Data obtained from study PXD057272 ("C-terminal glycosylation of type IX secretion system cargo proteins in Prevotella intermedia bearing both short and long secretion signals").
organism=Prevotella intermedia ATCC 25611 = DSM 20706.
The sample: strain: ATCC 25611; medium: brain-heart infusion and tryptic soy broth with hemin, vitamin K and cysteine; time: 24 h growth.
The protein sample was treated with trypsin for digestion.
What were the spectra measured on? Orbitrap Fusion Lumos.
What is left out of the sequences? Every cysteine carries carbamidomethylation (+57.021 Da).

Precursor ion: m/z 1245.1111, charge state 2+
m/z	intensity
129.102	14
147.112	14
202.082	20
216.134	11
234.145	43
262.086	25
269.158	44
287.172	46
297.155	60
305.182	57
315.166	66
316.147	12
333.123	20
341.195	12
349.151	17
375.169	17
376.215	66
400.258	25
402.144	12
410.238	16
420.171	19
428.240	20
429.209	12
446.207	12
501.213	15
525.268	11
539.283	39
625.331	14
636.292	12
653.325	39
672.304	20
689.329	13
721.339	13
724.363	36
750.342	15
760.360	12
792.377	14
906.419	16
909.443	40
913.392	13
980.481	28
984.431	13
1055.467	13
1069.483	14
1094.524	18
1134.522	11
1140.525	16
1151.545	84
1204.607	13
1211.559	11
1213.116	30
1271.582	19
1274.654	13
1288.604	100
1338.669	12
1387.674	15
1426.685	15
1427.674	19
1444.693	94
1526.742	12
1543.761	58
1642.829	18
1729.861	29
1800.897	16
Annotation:
ion	m/z
y1 +K	147.112
y2 +S	234.145
y3 +A	305.182
y4 +A	376.215
y5 +Y	539.283
y6 +N	653.325
y7 +A	724.363
y9 +GQ	909.443
y10 +A	980.481
y11 +N	1094.524
y12 +G	1151.545
y13 +H	1288.604
y14 +V	1387.674
y15 +G	1444.693
y16 +V	1543.761
y17 +V	1642.829
y18 +S	1729.861
y19 +A	1800.897
b3 +GGS	202.082
b4 +I	315.166
b7 +INM[Oxidation]	689.329
b8 +A	760.360
y1-H2O	129.102
y2-H2O	216.134
y3-H2O	287.172
y12-NH3	1134.522
y13-NH3	1271.582
y15-H2O	1426.685
y15-NH3	1427.674
y16-NH3	1526.742
b4-H2O	297.155
b5-H2O	410.238
b6-NH3	525.268
b7-CH4SO	625.331
b7-NH3	672.304
precursor-CH4SO++	1213.116
int(NM[Oxidation])	262.086
int(NM[Oxidation]A)	333.123
int(ANY)	349.151
int(INM[Oxidation])	375.169
int(INM[Oxidation]A)	446.207
Match: GGSIINM[Oxidation]ASVVGVHGNAGQANYAASK (0.99)
Chemical formula: C104H169N33O36S
Calculated mass: 2488.2129 Da
Error: -2.1 ppm
Explained intensity: 78%
Backbone bonds with an ion: 20 of 25
Protein: 3-oxoacyl-[acyl-carrier-protein] reductase (fabG, A0A0H5BA35)
Residues: 135-160
Species: Prevotella intermedia
Order taken from the database: G1-S3, I5-M7, G18-Q19